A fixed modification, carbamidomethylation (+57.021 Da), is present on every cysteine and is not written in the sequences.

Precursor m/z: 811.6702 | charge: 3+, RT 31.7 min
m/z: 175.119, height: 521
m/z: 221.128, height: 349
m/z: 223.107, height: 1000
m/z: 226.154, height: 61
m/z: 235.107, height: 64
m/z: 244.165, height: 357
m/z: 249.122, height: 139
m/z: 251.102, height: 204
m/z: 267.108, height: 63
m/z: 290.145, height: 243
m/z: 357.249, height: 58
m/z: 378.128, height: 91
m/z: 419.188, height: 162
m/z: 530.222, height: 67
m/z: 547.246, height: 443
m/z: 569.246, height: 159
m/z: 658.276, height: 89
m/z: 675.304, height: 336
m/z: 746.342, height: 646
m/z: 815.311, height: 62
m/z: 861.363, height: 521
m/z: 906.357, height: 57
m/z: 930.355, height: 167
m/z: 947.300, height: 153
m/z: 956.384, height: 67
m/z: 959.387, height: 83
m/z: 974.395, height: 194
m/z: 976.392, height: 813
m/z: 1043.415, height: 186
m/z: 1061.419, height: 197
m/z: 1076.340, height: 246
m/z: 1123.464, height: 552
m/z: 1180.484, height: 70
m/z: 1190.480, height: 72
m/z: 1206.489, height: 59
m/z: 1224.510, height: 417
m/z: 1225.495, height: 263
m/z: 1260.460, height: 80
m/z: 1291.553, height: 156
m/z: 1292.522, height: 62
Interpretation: SYNQEHSQSFTFDDAQQEDR at M+1 (probable)
Matched intensity: 79% | Cleavages seen: 13 of 19 | Source protein: Chaperone Ric-8A (RIC8A, Q9NPQ8) | Location: 24-43 | Species: Homo sapiens
Peak assignments:
m/z: 175.119, height: 521, label: y1
m/z: 221.128, height: 349, label: internal FT-CO
m/z: 223.107, height: 1000, label: a2
m/z: 226.154, height: 61, label: ?
m/z: 235.107, height: 64, label: internal SF
m/z: 244.165, height: 357, label: ?
m/z: 249.122, height: 139, label: internal FT
m/z: 251.102, height: 204, label: b2
m/z: 267.108, height: 63, label: internal EH
m/z: 290.145, height: 243, label: y2
m/z: 357.249, height: 58, label: ?
m/z: 378.128, height: 91, label: internal FDD
m/z: 419.188, height: 162, label: y3
m/z: 530.222, height: 67, label: y4-NH3
m/z: 547.246, height: 443, label: y4
m/z: 569.246, height: 159, label: ?
m/z: 658.276, height: 89, label: y5-NH3
m/z: 675.304, height: 336, label: y5
m/z: 746.342, height: 646, label: y6
m/z: 815.311, height: 62, label: ?
m/z: 861.363, height: 521, label: y7
m/z: 906.357, height: 57, label: ?
m/z: 930.355, height: 167, label: ?
m/z: 947.300, height: 153, label: ?
m/z: 956.384, height: 67, label: b8-H2O
m/z: 959.387, height: 83, label: ?
m/z: 974.395, height: 194, label: b8
m/z: 976.392, height: 813, label: y8
m/z: 1043.415, height: 186, label: b9-H2O
m/z: 1061.419, height: 197, label: b9
m/z: 1076.340, height: 246, label: ?
m/z: 1123.464, height: 552, label: y9
m/z: 1180.484, height: 70, label: ?
m/z: 1190.480, height: 72, label: b10-H2O
m/z: 1206.489, height: 59, label: y10-H2O
m/z: 1224.510, height: 417, label: y10
m/z: 1225.495, height: 263, label: ?
m/z: 1260.460, height: 80, label: ?
m/z: 1291.553, height: 156, label: ?
m/z: 1292.522, height: 62, label: b11-NH3

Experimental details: organism=Homo sapiens. Experimental condition: clinical group: rheumatoid arthritis; material: CD56+ NK cells; treatment: tocilizumab; time: 4 months; method: LC-MS/MS Q Exactive. Proteolytic enzyme: trypsin. Which fragmentation method? HCD.